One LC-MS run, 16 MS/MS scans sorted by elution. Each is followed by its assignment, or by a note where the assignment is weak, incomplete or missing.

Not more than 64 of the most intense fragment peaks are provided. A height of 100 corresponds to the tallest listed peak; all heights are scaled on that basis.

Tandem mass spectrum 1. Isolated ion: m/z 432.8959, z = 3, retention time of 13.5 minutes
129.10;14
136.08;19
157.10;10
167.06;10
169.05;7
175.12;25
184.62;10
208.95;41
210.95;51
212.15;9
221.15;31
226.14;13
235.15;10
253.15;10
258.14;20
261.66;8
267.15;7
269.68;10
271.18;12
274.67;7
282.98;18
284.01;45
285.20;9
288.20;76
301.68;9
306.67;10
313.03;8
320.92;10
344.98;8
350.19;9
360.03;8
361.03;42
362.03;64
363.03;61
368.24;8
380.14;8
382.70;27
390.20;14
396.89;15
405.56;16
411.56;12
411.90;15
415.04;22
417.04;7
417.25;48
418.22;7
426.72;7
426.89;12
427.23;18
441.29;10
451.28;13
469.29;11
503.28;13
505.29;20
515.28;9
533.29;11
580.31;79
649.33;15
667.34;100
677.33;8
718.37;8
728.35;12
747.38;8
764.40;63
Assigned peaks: 136.08 imm Y, 175.12 y1, 258.14 b4-H2O(2+), 267.15 b4(2+), 271.18 y2-NH3, 285.20 b2, 288.20 y2, 306.67 b5-H2O(2+), 350.19 b6-H2O(2+), 368.24 b3-CH4SO, 380.14 SYE internal, 382.70 y6(2+), 411.56 precursor-CH4SO(3+), 411.90 precursor-CH4SO(3+) isotope, 417.25 y3, 426.89 precursor-H2O(3+), 427.23 precursor-H2O(3+) isotope, 469.29 b4-CH4SO, 505.29 a4, 515.28 b4-H2O, 533.29 b4, 580.31 y4, 649.33 y5-H2O, 667.34 y5, 764.40 y6
Top candidate: RKM(ox)TPSYEIR
Certainty: 0.99
Alternative assignments: nothing close
Theoretical neutral mass: 1295.6656 Da

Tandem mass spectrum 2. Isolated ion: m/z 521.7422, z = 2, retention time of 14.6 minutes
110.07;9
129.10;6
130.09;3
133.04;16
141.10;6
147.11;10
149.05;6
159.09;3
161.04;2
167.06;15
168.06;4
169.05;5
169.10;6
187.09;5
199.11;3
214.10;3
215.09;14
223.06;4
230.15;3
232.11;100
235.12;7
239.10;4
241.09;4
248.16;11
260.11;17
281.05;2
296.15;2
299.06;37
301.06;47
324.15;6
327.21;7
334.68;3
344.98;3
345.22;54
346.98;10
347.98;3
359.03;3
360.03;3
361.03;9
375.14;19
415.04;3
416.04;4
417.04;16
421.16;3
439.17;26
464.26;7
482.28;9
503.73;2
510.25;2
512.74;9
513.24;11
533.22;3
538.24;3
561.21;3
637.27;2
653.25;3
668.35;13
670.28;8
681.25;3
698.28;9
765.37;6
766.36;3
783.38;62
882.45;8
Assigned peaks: 110.07 imm H, 129.10 y1-H2O, 130.09 y1-NH3, 133.04 a1, 147.11 y1, 159.09 imm W, 199.11 PT internal, 230.15 y2-H2O, 232.11 a2, 235.12 HP internal, 248.16 y2, 260.11 b2, 296.15 WH-CO internal, 324.15 WH internal, 327.21 y3-H2O, 334.68 y5(2+), 345.22 y3, 375.14 b3, 439.17 DWH internal, 464.26 y4-H2O, 482.28 y4, 512.74 precursor-H2O(2+), 513.24 precursor-NH3(2+), 533.22 a4, 538.24 VDWH internal, 561.21 b4, 668.35 y5, 670.28 a5, 698.28 b5, 765.37 y6-H2O, 783.38 y6, 882.45 y7
Top candidate: C(cam)VDWHPTK
Certainty: 0.99
Alternative assignments: nothing close
Theoretical neutral mass: 1041.4702 Da

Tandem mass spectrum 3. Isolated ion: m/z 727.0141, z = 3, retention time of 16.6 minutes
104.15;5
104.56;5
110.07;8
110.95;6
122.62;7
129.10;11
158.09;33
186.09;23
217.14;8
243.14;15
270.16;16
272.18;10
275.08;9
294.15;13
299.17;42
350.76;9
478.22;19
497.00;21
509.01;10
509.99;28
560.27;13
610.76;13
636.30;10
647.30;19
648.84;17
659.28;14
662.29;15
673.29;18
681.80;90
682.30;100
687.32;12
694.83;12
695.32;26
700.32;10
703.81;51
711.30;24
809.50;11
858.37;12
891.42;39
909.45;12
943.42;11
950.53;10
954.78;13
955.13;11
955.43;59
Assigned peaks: 110.07 imm H, 129.10 y1-H2O, 158.09 a2, 186.09 b2, 294.15 y2, 299.17 b3, 478.22 y8(2+), 560.27 y5-CH4SO, 647.30 y6-CH4SO, 711.30 y6, 858.37 y7, 891.42 y8-CH4SO, 950.53 b9, 955.43 y8
Top candidate: NALIHKSSVNC(cam)PFSSQDM(ox)K
Certainty: 0.90
Alternative assignments: nothing close
Theoretical neutral mass: 2178.0198 Da

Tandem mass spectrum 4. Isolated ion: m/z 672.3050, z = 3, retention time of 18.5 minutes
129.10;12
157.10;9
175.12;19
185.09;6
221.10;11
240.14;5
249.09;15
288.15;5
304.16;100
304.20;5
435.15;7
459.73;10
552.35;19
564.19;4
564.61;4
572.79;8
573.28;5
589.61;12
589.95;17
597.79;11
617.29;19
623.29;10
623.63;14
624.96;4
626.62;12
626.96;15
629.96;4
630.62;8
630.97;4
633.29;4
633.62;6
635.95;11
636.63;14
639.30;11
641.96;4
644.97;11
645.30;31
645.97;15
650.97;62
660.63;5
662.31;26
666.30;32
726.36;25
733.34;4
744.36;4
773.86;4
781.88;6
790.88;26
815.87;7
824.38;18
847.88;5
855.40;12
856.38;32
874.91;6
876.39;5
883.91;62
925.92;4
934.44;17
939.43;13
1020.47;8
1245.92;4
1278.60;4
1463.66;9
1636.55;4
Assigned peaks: 175.12 y1, 185.09 b2-CH4SO, 221.10 a2, 249.09 b2, 288.15 y4(2+), 304.16 y2, 435.15 b4, 459.73 y7(2+), 564.19 b5, 589.61 y14(3+), 589.95 y14(3+) isotope, 597.79 y9(2+), 623.29 y15(3+), 623.63 y15(3+) isotope, 650.97 precursor-CH4SO(3+), 662.31 y10(2+), 666.30 precursor-H2O(3+), 726.36 y11(2+), 781.88 y12-H2O(2+), 790.88 y12(2+), 847.88 b14-NH3(2+), 855.40 y13(2+), 856.38 b14(2+), 874.91 y14-H2O(2+), 883.91 y14(2+), 925.92 y15-NH3(2+), 934.44 y15(2+)
Top candidate: M(ox)TGEEKEFETIERDER
Certainty: 0.99
Alternative assignments: nothing close
Theoretical neutral mass: 2013.8949 Da

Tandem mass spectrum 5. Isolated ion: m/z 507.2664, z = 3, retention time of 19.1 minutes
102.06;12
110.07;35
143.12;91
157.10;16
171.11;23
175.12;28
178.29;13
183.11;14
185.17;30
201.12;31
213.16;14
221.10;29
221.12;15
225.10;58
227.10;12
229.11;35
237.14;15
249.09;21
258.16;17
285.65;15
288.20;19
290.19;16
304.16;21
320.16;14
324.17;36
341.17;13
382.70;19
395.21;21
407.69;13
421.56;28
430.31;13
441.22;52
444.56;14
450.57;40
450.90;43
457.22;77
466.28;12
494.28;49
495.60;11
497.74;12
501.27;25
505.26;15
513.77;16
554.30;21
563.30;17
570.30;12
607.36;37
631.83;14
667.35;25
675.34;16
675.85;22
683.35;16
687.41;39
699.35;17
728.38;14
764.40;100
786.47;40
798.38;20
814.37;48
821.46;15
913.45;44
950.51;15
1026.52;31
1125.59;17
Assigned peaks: 102.06 a1, 110.07 imm H, 175.12 y1, 288.20 y2, 395.21 b3, 421.56 y10(3+), 501.27 precursor-H2O(3+), 554.30 y4, 563.30 y9(2+), 631.83 y10(2+), 683.35 y5, 1125.59 y9
Top candidate: EKHISIEEEHLR
Certainty: 0.90
Alternative assignments: nothing close
Theoretical neutral mass: 1518.7791 Da

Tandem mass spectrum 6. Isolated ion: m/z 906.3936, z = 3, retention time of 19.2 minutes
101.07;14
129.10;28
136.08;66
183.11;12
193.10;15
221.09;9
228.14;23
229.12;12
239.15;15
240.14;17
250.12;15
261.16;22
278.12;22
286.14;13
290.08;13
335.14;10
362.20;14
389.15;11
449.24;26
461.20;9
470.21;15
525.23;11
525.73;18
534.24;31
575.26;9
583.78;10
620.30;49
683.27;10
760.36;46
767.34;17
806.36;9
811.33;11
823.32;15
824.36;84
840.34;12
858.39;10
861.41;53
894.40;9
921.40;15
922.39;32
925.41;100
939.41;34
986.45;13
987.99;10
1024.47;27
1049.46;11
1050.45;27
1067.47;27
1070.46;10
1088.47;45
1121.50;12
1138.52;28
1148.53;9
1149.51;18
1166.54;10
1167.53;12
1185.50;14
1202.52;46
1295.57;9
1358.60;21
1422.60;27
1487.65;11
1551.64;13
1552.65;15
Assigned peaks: 101.07 a1, 129.10 y1-H2O, 136.08 imm Y, 193.10 GY-CO internal, 221.09 GY internal, 228.14 VQ internal, 229.12 EV internal, 239.15 b2-H2O, 240.14 b2-NH3, 250.12 YN-CO internal, 261.16 y2, 278.12 YN internal, 286.14 VEG internal, 290.08 C(cam)E internal, 335.14 GYN internal, 362.20 y3, 389.15 C(cam)EV internal, 449.24 y4, 461.20 b7-H2O(2+), 470.21 b7(2+), 525.23 b8-H2O(2+), 534.24 b8(2+), 575.26 b9-NH3(2+), 583.78 b9(2+), 620.30 y6, 760.36 y8-CH4SO, 767.34 y7, 806.36 y8-H2O, 823.32 b6-NH3, 824.36 y8, 840.34 b6, 861.41 y9-CH4SO, 921.40 b7-H2O, 922.39 b7-NH3, 925.41 y9, 939.41 b7, 1024.47 y10-CH4SO, 1050.45 b8-NH3, 1067.47 b8, 1070.46 y10-H2O, 1088.47 y10, 1138.52 y11-CH4SO, 1148.53 b9-H2O, 1149.51 b9-NH3, 1166.54 b9, 1185.50 y11-NH3, 1202.52 y11, 1295.57 b10, 1358.60 y13-CH4SO, 1422.60 y13, 1487.65 y14-CH4SO, 1551.64 y14, 1552.65 y14 isotope
Top candidate: QKFM(ox)C(cam)EVQVEGYNYTGM(ox)GNSTNK
Certainty: 0.99
Alternative assignments: nothing close
Theoretical neutral mass: 2716.1567 Da

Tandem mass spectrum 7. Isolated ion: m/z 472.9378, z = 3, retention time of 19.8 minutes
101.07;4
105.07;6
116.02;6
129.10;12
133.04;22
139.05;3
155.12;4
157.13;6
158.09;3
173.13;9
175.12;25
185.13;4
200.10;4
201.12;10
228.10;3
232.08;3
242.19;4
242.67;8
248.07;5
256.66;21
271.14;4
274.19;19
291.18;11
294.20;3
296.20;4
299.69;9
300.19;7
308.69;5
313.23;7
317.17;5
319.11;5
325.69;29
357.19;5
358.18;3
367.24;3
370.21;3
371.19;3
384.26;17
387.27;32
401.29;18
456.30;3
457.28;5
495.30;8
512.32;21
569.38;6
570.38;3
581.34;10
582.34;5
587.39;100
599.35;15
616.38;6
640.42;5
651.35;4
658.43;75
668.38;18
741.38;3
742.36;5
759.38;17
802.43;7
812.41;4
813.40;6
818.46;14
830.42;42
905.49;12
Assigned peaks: 101.07 imm Q, 133.04 imm C(cam), 157.13 LA-CO internal, 158.09 y1-NH3, 173.13 LS-CO internal, 175.12 y1, 185.13 LA internal, 200.10 AQ internal, 201.12 LS internal, 232.08 C(cam)A internal, 242.19 b2, 248.07 SC(cam) internal, 256.66 b5(2+), 271.14 AAQ internal, 274.19 y2, 291.18 b6-H2O(2+), 294.20 y5(2+), 296.20 b3-NH3, 313.23 b3, 319.11 SC(cam)A internal, 358.18 AAQS internal, 367.24 b4-NH3, 371.19 b7-H2O(2+), 384.26 b4, 387.27 y3, 456.30 y4-H2O, 457.28 y4-NH3, 495.30 b5-NH3, 512.32 b5, 569.38 y5-H2O, 581.34 b6-H2O, 587.39 y5, 599.35 b6, 640.42 y6-H2O, 658.43 y6, 741.38 b7-H2O, 742.36 b7-NH3, 759.38 b7, 802.43 a8, 812.41 b8-H2O, 813.40 b8-NH3, 818.46 y7, 830.42 b8, 905.49 y8
Top candidate: KLAAQSC(cam)ALSLVR
Certainty: 0.99
Alternative assignments: nothing close
Theoretical neutral mass: 1415.7919 Da

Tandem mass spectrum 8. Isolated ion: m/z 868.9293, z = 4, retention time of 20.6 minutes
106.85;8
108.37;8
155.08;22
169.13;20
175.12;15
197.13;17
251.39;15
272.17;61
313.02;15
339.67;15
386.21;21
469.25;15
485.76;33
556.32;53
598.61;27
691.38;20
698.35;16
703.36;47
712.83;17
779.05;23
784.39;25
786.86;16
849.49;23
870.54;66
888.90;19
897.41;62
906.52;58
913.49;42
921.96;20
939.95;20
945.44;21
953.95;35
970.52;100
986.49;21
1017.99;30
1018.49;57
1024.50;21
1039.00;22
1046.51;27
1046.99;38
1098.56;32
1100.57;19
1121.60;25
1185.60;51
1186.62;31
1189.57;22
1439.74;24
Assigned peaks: 155.08 GP internal, 169.13 PV-CO internal, 175.12 y1, 197.13 PV internal, 272.17 y2, 386.21 y3, 485.76 y9(2+), 556.32 y5, 598.61 b19(3+), 691.38 y13(2+), 703.36 y6, 849.49 y8-CH4SO, 888.90 b19-NH3(2+), 897.41 b19(2+), 906.52 y9-CH4SO, 913.49 y8, 945.44 b20-NH3(2+), 953.95 b20(2+), 970.52 y9, 1017.99 b21(2+), 1018.49 b21(2+) isotope, 1046.51 b22(2+), 1098.56 y10, 1185.60 y11
Top candidate: GM(ox)QGPPHPHGIQGGPGSQGIQGPVSQGPLM(ox)GLNPR
Certainty: 0.90
Alternative assignments: nothing close
Theoretical neutral mass: 3471.6888 Da

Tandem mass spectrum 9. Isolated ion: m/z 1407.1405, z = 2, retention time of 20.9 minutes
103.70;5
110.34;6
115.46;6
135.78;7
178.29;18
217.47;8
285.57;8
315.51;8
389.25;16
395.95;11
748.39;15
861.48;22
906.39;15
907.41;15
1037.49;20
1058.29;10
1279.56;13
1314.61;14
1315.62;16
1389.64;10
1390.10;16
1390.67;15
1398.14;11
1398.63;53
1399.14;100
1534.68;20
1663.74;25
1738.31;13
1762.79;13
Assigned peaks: 389.25 y3, 748.39 y7, 906.39 b7-NH3, 1037.49 y10, 1279.56 b10, 1314.61 y12, 1315.62 y12 isotope, 1398.14 precursor-H2O(2+), 1398.63 precursor-NH3(2+), 1399.14 precursor-NH3(2+) isotope, 1534.68 y14, 1663.74 y15, 1762.79 y16
Top candidate: QKFMC(cam)EVQVEGYNYTGMGNSTNKK
Certainty: 0.90
Alternative assignments: nothing close
Theoretical neutral mass: 2812.2619 Da

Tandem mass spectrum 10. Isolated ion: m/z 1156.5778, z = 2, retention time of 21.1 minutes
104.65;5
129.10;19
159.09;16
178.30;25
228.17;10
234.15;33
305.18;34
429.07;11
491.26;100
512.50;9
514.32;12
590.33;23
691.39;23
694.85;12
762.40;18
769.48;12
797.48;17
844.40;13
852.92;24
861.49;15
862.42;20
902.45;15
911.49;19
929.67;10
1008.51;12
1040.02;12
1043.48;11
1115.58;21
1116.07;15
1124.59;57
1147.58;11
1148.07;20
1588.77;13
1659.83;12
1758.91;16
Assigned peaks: 129.10 y1-H2O, 159.09 imm W, 228.17 b2, 234.15 y2, 305.18 y3, 491.26 y4, 590.33 y5, 691.39 y6, 769.48 a7, 797.48 b7, 852.92 b15-H2O(2+), 862.42 y15(2+), 902.45 b16-H2O(2+), 1008.51 b9-NH3, 1040.02 b18(2+), 1124.59 precursor-CH4SO(2+), 1147.58 precursor-H2O(2+), 1148.07 precursor-NH3(2+), 1588.77 y14-CH4SO
Top candidate: VKLFTAHNNM(ox)TNYATVWASK
Certainty: 0.90
Alternative assignments: nothing close
Theoretical neutral mass: 2311.1419 Da

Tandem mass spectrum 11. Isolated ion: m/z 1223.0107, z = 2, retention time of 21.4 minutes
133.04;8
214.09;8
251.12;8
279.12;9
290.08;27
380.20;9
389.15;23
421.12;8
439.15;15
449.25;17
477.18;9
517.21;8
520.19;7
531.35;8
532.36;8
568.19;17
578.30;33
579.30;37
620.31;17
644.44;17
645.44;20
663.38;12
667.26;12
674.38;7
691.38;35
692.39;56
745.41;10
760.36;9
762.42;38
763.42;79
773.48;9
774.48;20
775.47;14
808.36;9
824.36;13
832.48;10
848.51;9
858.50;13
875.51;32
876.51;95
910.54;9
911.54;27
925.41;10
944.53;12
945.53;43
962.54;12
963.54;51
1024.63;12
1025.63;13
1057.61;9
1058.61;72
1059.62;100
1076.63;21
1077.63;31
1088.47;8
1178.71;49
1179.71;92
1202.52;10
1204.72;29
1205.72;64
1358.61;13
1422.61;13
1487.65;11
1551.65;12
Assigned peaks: 133.04 imm C(cam), 251.12 a2, 279.12 b2, 439.15 b3, 568.19 b4, 620.31 y6, 667.26 b5, 760.36 y8-CH4SO, 824.36 y8, 925.41 y9, 1088.47 y10, 1202.52 y11, 1358.61 y13-CH4SO, 1422.61 y13, 1487.65 y14-CH4SO, 1551.65 y14
Top candidate: FMC(cam)EVQVEGYNYTGM(ox)GNSTNK
Certainty: 0.90
Alternative assignments: nothing close
Theoretical neutral mass: 2444.0083 Da

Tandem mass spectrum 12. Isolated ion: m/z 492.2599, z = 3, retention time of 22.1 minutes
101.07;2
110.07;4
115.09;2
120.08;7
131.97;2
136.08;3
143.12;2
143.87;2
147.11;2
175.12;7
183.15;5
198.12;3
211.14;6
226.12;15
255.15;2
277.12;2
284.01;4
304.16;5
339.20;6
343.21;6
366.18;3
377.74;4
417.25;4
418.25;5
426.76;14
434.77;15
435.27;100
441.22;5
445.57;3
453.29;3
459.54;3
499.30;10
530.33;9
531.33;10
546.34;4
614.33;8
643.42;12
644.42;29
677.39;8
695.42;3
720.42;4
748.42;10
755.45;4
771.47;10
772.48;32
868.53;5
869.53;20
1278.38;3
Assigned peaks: none made
Top candidate: unassigned
Some peaks fit a peptide that may have been co-isolated: IPQLLLER/2 at m/z 491.31, with 175.12 y1, 211.14 b2, 304.16 y2, 339.20 b3, 530.33 y4, 643.42 y5, 771.47 y6, 868.53 y7

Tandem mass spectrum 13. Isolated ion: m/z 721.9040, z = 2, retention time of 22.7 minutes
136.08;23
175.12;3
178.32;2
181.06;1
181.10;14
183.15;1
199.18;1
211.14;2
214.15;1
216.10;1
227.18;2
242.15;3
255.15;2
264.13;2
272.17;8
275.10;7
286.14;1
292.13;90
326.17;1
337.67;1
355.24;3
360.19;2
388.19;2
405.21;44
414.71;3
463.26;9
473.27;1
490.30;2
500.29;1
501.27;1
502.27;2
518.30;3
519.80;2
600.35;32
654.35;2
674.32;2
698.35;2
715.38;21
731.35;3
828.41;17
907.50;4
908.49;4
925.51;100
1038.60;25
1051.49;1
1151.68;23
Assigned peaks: 175.12 y1, 183.15 IP-CO internal, 211.14 IP internal, 286.14 LDG internal, 326.17 PLD internal, 388.19 b3-NH3, 405.21 b3, 463.26 y9(2+), 490.30 a4, 500.29 b4-H2O, 501.27 b4-NH3, 518.30 b4, 519.80 y10(2+), 600.35 y6, 698.35 y7-NH3, 715.38 y7, 907.50 y9-H2O, 908.49 y9-NH3, 925.51 y9, 1038.60 y10
Top candidate: KFEIPLDGLPSAR
Certainty: 0.60
Alternative assignments: KFEILPDGLPSAR (prob. 0.15); other (prob. 0.25)
These differ by one swap of neighbours.

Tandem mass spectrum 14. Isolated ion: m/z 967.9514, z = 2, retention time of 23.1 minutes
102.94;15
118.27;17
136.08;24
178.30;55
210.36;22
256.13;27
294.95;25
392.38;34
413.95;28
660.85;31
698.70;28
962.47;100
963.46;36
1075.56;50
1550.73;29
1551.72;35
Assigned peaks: 256.13 b3, 962.47 y8, 1075.56 y9, 1550.73 y13
Top candidate: SPAESC(cam)DLLGDIQTC(cam)IR
Certainty: 0.90
Alternative assignments: nothing close
Theoretical neutral mass: 1933.8874 Da

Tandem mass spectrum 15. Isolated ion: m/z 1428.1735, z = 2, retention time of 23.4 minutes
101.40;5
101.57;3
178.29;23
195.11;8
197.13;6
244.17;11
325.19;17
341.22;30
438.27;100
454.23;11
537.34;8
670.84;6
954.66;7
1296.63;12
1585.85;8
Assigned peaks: 195.11 PP internal, 197.13 PV internal, 244.17 y2, 325.19 PVQ internal, 341.22 y3, 438.27 y4, 454.23 PVQE internal, 537.34 y5
Top candidate: TYPVQEYFLEDC(cam)IQM(ox)THFVPPPK
Certainty: 0.60
Alternative assignments: other (prob. 0.40)

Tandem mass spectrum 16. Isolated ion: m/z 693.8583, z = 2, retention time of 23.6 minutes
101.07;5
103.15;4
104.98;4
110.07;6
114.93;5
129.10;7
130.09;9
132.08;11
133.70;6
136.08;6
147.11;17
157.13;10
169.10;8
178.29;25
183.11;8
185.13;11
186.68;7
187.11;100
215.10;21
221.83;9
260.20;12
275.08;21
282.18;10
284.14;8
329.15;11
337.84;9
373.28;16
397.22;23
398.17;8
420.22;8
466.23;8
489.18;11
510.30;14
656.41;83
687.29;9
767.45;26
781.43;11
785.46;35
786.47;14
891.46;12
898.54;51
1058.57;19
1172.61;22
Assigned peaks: 129.10 y1-H2O, 130.09 y1-NH3, 147.11 y1, 187.11 a2, 215.10 b2, 260.20 y2, 275.08 NC(cam) internal, 284.14 PW internal, 329.15 b3, 373.28 y3, 397.22 PWL internal, 510.30 PWLI internal, 656.41 y5, 767.45 y6-H2O, 785.46 y6, 898.54 y7, 1058.57 y8, 1172.61 y9
Top candidate: DVNC(cam)LEPWLIK
Certainty: 0.99
Alternative assignments: nothing close
Theoretical neutral mass: 1385.7013 Da

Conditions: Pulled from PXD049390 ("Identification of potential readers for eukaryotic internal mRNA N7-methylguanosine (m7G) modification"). Taxonomy: Homo sapiens. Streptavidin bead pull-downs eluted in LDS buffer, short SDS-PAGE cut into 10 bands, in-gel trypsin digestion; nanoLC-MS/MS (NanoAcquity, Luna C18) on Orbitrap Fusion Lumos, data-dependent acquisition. The sample: strain: HepG2; material: cell lysate; extract: biotinylated RNA probe streptavidin pull-down; fraction: gel band 02. Proteins were subjected to digestion with trypsin. Measured on Orbitrap Fusion Lumos.